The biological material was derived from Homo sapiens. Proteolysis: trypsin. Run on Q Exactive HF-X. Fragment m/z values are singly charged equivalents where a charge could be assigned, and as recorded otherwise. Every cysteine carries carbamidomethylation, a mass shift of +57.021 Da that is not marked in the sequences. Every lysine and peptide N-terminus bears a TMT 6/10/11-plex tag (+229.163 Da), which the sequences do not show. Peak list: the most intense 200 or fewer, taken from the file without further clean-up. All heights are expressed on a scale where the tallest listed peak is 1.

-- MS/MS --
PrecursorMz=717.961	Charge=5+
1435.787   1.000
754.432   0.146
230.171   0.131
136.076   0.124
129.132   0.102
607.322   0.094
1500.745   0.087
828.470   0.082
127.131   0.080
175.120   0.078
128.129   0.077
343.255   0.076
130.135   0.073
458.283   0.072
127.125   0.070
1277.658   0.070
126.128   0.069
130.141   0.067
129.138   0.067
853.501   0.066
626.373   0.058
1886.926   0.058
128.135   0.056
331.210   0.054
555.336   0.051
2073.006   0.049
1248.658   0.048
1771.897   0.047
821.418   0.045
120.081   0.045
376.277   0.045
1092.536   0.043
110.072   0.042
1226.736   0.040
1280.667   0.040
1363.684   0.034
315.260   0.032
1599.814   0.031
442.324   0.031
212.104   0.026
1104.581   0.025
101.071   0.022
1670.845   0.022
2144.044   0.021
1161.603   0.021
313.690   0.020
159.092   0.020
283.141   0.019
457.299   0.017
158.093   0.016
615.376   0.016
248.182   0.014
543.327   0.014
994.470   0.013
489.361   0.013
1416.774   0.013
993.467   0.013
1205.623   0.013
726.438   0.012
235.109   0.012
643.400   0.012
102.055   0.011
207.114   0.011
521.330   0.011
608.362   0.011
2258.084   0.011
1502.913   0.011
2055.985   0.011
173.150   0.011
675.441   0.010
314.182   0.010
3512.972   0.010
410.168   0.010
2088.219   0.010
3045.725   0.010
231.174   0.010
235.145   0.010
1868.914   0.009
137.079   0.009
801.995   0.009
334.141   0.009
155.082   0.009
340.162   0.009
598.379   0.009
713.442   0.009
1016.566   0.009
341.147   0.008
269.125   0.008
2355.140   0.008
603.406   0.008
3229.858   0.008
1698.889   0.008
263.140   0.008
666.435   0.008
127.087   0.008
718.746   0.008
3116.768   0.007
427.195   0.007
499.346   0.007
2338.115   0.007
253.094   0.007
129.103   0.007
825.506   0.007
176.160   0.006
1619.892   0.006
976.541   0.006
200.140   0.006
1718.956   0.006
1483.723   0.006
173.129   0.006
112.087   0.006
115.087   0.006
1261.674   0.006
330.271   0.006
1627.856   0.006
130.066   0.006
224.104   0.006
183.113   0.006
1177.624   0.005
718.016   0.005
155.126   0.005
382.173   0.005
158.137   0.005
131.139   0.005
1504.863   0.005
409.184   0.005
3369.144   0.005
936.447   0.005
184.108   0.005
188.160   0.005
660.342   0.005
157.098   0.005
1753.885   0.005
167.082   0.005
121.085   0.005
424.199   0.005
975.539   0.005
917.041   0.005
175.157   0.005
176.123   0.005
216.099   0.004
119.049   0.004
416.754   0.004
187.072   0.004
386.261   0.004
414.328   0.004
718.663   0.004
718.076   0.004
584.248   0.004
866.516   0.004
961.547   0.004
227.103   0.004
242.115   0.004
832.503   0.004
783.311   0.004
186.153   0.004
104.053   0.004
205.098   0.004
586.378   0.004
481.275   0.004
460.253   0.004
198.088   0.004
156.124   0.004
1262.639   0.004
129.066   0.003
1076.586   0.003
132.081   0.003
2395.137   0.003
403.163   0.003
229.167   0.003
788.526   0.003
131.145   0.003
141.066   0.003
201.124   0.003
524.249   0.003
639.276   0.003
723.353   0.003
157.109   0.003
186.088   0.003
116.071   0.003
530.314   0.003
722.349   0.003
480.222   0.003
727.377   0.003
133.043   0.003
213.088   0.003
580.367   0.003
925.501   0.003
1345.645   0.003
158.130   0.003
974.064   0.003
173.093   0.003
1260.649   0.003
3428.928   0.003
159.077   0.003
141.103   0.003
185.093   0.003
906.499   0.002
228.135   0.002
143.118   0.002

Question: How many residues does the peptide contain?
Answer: The peptide is 28 residues long.

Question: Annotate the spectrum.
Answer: y1 +R at 175.120 | y4 +YKH at 832.503 | y4++ at 416.754 | y5 +E at 961.547 | y5++ at 481.275 | y7 +SE at 1177.624 | y8 +A at 1248.658 | y9 +D at 1363.684 | y10 +H at 1500.745 | y11 +V at 1599.814 | y12 +A at 1670.845 | y13 +T at 1771.897 | y14 +D at 1886.926 | y15 +W at 2073.006 | y16 +A at 2144.044 | y17 +N at 2258.084 | y18 +P at 2355.140 | b1 +L at 343.255 | b2 +D at 458.283 | b3 +P at 555.336 | b4 +A at 626.373 | b5 +Q at 754.432 | b6 +V at 853.501 | b7 +Y at 1016.566 | y1-H2O at 157.109 | y1-NH3 at 158.093 | y10-NH3 at 1483.723 | y13-H2O at 1753.885 | y14-H2O at 1868.914 | y15-NH3 at 2055.985 | y19-NH3 at 2395.137 | b4-H2O at 608.362 | a1 at 315.260 | a4 at 598.379 | a5 at 726.438 | a6 at 825.506 | int. ASG-H2O at 198.088 | int. ASG at 216.099 | int. SGP-H2O at 224.104 | int. SGP at 242.115 | int. GPN at 269.125 | int. PNA at 283.141 | int. GPNA at 340.162 | int. WDT at 403.163 | int. PNAWD at 584.248 | imm Q at 101.071 | imm E at 102.055 | imm H at 110.072 | imm R-NH3 at 112.087 | imm Y at 136.076 | imm W at 159.092 | whole tag at 230.171 | reporter at 126.128 | reporter at 127.125 | reporter at 127.131 | reporter at 128.129 | reporter at 128.135 | reporter at 129.132 | reporter at 129.138 | reporter at 130.135 | reporter at 130.141 | reporter at 131.139 | reporter at 131.145 | imm Y 13C at 137.079 | y1 13C at 176.123 | whole tag 13C at 231.174

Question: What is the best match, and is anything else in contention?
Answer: LDPAQVYASGPNAWDTAVHDASEEYKHR (99%)

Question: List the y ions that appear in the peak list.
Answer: y1, y4, y5, y7, y8, y9, y10, y11, y12, y13, y14, y15, y16, y17 and y18.